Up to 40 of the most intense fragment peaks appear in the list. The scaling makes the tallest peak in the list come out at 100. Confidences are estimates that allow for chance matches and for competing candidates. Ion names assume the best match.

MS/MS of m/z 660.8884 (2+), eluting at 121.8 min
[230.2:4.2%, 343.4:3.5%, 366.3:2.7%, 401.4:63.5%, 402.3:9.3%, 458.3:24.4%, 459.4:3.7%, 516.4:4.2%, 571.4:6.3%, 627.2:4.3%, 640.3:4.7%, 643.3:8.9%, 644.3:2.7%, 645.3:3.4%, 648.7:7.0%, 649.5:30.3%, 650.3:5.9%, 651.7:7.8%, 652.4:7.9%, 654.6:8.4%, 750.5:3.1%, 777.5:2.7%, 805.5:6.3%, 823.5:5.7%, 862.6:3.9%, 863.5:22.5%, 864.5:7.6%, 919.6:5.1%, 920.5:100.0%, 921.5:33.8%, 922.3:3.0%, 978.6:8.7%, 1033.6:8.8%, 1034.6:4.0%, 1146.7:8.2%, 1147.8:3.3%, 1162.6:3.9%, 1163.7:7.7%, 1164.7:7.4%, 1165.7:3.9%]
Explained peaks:
y3+	401.4
y7+	920.5
b8+	1033.6
b9+	1146.7
y3+ M+1	402.3
y7+ M+1	921.5
b9+ M+1	1147.8
Proposed sequence: (tmt)-GGGHRPELLR
Posterior probability: 80%
Close rivals: n/a

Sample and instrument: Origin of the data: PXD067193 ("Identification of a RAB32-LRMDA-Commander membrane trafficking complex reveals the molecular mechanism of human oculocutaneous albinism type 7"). Organism(s): Homo sapiens. Cleaved with trypsin. The experiment used CID for fragmentation. Expect fragment mass errors of up to 0.5 m/z.